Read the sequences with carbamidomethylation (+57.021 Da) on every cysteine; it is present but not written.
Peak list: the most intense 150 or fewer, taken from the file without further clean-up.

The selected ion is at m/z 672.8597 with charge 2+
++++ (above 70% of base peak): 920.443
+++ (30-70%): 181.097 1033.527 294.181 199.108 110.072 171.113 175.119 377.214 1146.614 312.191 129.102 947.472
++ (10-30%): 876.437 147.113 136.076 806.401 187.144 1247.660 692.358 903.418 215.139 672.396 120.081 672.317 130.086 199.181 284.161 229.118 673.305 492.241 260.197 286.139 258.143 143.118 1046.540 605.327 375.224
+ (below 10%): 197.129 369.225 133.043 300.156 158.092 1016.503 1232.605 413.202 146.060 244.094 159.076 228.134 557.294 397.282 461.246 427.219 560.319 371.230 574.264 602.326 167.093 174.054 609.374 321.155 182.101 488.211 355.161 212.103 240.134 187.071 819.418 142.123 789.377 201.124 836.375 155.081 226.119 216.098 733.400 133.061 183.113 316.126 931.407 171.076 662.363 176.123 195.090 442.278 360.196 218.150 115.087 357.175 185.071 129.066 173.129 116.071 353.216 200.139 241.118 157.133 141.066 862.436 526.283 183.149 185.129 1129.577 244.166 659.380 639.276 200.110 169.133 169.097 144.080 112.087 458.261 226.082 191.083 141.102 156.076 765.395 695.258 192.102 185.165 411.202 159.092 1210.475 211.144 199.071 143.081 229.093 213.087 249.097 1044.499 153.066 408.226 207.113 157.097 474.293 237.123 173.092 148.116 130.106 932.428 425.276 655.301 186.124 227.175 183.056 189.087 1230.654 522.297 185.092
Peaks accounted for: {"175.119": "y1+", "377.214": "y3+", "492.241": "y4+", "605.327": "y5+", "692.358": "y6+", "806.401": "y7+", "920.443": "y8+", "1033.527": "y9+", "1146.614": "y10+", "1247.660": "y11+", "199.108": "b2+", "312.191": "b3+", "425.276": "b4+", "158.092": "y1-NH3+", "789.377": "y7-NH3+", "903.418": "y8-NH3+", "1016.503": "y9-NH3+", "1129.577": "y10-NH3+", "181.097": "b2-H2O+", "294.181": "b3-H2O+", "522.297": "b5-NH3+", "171.113": "a2+", "397.282": "a4+", "173.129": "SI-CO internal", "183.113": "SI-H2O internal", "187.144": "TL-CO internal", "197.129": "TL-H2O internal", "199.181": "LI-CO internal", "200.139": "IN-CO internal", "201.124": "SI internal", "215.139": "TL internal", "227.175": "LI internal", "228.134": "IN internal", "229.093": "NN internal", "229.118": "ID internal", "316.126": "NNS internal", "112.087": "imm. R-NH3", "176.123": "y1+ isotope", "182.101": "b2-H2O+ isotope", "200.110": "b2+ isotope"}
Rank 1: PTLINNSIDTTR (50%); alternatively PTIINNSIDTTR (50%)
The sequence fits with Ile and with Leu.

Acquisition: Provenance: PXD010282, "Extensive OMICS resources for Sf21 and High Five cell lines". The study's record names Spodoptera frugiperda and Trichoplusia ni. Experimental condition: strain: Sf21; material: cells; extract: tryptic peptides, high pH reversed-phase prefractionated; method: MaxQuant Andromeda peak list, HCD FTMS. Proteins were subjected to digestion with trypsin. Processing: isotope clusters collapsed and converted to charge 1; other peaks left as measured.